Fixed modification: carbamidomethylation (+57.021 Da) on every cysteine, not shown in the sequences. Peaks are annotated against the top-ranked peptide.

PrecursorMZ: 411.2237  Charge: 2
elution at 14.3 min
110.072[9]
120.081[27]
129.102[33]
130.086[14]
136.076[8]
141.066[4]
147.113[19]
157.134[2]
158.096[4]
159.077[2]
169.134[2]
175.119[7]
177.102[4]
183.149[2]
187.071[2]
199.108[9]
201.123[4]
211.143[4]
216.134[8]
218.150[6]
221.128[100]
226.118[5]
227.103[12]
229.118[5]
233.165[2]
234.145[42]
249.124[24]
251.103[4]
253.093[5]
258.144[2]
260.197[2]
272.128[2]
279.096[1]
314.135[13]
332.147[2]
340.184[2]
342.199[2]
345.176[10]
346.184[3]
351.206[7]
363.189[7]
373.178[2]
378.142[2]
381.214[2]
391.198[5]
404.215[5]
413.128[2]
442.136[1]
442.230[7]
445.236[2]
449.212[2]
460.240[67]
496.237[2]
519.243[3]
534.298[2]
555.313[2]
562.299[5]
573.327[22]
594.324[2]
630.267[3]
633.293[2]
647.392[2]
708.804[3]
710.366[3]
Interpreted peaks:
* 147.113 = y1
* 234.145 = y2
* 363.189 = y3
* 460.240 = y4
* 573.327 = y5
* 249.124 = b2
* 129.102 = y1-H2O
* 130.086 = y1-NH3
* 216.134 = y2-H2O
* 345.176 = y3-H2O
* 442.230 = y4-H2O
* 555.313 = y5-H2O
* 221.128 = a2
* 183.149 = internal IP-CO
* 199.108 = internal PE-CO
* 211.143 = internal IP
* 227.103 = internal PE
* 314.135 = internal PES
* 120.081 = imm. F
Interpretation: TFIPESK
P(correct): 0.99
Calculated monoisotopic mass: 820.4331 Da
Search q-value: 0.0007
Observed mass: 820.433 Da

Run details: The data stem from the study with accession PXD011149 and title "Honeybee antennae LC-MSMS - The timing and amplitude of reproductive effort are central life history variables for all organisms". The material is from Apis mellifera. Enzymatic digestion was performed using trypsin. Instrument = Q Exactive.